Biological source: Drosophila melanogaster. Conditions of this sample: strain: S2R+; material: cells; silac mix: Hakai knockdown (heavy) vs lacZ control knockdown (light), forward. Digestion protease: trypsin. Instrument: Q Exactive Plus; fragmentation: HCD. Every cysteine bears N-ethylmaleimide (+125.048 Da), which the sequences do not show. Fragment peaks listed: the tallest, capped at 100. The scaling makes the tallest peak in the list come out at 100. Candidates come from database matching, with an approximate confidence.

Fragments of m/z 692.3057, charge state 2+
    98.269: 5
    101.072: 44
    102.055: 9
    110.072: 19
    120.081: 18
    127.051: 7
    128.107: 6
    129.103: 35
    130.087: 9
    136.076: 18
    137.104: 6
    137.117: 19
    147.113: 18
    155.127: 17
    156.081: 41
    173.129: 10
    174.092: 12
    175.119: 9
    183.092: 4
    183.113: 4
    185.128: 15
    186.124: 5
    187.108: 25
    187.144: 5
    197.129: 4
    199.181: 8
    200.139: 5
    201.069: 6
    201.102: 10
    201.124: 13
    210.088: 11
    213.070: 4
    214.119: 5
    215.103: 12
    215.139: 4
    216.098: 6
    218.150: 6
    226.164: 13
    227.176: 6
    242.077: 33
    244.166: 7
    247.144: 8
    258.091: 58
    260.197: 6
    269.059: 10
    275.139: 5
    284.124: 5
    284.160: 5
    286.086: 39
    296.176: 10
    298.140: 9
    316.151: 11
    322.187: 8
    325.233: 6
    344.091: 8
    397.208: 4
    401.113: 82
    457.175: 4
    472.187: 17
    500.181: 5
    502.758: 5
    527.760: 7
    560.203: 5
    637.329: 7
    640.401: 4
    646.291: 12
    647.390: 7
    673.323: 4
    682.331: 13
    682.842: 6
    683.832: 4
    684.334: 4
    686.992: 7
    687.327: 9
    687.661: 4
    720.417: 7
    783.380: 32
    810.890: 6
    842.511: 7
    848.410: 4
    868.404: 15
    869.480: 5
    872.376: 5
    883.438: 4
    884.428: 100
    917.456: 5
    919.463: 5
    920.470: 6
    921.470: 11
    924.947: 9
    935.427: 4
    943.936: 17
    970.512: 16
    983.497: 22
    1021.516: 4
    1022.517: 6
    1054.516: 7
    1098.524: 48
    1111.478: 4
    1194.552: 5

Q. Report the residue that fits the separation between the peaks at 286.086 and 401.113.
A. Spacing 115.027 -> aspartate (D), residue mass 115.027.

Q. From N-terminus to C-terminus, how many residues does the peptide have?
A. Residue count: 11.

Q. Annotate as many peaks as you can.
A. y1 = 155.127, y2 = 226.164, y3 = 325.233, y5 = 682.331, y6 = 783.380, y7 = 884.428, y8 = 983.497, y9 = 1098.524, b2 = 286.086, b3 = 401.113, b4 = 500.181, y1-H2O = 137.117, a2 = 258.091, a4 = 472.187, int. DVT-H2O = 298.140, int. DVT = 316.151, int. CEV = 457.175, int. TTCE = 560.203, imm. E = 102.055

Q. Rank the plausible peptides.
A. GCDVTTCEVAK(+8.01) (99%)